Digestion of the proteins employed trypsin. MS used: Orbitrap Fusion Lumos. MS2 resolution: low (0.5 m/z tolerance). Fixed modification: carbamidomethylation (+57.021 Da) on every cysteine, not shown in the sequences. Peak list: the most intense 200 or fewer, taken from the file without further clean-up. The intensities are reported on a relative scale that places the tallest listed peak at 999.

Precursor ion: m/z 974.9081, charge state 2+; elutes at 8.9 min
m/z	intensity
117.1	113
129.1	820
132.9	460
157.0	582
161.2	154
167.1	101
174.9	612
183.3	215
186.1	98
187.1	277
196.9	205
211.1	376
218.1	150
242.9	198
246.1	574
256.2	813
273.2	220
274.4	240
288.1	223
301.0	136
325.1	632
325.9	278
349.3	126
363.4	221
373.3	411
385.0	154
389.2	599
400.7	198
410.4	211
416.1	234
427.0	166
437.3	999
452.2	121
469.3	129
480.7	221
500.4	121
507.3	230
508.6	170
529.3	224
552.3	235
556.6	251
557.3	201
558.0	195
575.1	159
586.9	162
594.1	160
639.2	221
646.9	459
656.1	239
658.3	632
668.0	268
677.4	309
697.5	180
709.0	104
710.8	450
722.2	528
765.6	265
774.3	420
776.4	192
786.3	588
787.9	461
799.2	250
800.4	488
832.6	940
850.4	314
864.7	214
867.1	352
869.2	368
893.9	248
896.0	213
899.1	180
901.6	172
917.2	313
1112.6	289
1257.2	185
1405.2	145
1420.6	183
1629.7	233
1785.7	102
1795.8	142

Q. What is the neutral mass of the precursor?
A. 1947.802 Da, which is the difference m/z − 1.00728 multiplied by 2.

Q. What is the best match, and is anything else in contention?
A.
* GVVCIDEFDKM(ox)SDM(ox)DR (prob. 0.99)

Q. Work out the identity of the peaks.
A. 129.1 (a2); 157.0 (b2); 174.9 (y1); 256.2 (b3); 273.2 (y2-NH3); 416.1 (b4); 437.3 (y3); 529.3 (b5); 552.3 (y4); 639.2 (y5); 656.1 (b11++); 710.8 (y11++); 786.3 (y6); 1420.6 (y11)

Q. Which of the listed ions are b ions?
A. b2, b3, b4, b5 and b11.